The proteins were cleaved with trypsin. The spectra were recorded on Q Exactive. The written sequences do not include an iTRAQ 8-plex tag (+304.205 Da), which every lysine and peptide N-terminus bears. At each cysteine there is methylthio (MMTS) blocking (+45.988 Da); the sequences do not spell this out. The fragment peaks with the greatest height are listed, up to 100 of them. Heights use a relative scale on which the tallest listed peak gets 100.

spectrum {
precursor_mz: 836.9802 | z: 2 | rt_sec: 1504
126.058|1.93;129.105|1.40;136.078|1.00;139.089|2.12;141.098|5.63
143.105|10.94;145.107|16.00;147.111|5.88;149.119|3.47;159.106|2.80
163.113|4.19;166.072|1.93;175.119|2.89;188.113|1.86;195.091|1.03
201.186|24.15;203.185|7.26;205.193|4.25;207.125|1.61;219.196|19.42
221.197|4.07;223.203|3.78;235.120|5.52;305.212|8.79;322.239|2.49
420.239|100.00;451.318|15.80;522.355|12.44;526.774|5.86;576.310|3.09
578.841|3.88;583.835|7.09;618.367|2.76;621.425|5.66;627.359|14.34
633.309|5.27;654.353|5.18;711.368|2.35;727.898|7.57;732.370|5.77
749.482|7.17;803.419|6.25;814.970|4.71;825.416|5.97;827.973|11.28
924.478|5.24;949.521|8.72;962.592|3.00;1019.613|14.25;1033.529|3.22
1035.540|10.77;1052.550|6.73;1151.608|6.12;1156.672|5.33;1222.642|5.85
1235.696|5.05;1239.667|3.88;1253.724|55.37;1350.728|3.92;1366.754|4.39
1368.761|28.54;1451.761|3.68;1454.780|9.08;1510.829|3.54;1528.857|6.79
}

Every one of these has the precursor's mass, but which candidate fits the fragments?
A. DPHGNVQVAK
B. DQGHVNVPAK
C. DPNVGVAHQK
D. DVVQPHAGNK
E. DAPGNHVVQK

Candidate A.

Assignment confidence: near certain
Explained peaks: 207.125 is PH-CO internal; 235.120 is PH internal; 305.212 is cleaved tag; 420.239 is b1; 451.318 is y1; 522.355 is y2; 526.774 is b7²⁺; 576.310 is b8²⁺; 578.841 is y8²⁺; 621.425 is y3; 633.309 is PHGNVQ internal; 654.353 is b3; 711.368 is b4; 749.482 is y4; 825.416 is b5; 827.973 is p-H2O²⁺; 924.478 is b6; 962.592 is y6; 1019.613 is y7; 1052.550 is b7; 1151.608 is b8; 1156.672 is y8; 1222.642 is b9; 1253.724 is y9